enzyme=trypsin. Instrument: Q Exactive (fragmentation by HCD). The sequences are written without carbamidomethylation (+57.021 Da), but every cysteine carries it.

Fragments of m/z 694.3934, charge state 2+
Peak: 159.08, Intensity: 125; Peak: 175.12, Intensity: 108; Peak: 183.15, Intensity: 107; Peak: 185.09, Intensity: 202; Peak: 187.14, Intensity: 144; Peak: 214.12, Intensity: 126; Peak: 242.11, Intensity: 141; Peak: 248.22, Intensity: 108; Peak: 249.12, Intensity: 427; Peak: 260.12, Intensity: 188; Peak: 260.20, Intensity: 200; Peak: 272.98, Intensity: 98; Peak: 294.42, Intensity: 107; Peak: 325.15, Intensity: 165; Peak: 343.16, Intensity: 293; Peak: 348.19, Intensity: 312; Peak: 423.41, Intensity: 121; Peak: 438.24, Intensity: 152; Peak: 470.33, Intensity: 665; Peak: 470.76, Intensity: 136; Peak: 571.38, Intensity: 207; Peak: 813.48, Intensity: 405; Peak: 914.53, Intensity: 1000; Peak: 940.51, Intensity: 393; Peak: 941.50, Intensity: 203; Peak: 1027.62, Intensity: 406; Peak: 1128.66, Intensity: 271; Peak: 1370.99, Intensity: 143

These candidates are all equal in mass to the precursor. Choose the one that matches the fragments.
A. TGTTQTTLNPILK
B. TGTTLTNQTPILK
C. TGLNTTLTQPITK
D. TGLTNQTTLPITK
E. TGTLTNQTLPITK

It is B, TGTTLTNQTPILK.

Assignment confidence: 0.99
Annotation: 159.08 b2; 242.11 b3-H2O; 260.12 b3; 260.20 y2; 343.16 b4-H2O; 470.33 y4; 571.38 y5; 813.48 y7; 914.53 y8; 1027.62 y9; 1128.66 y10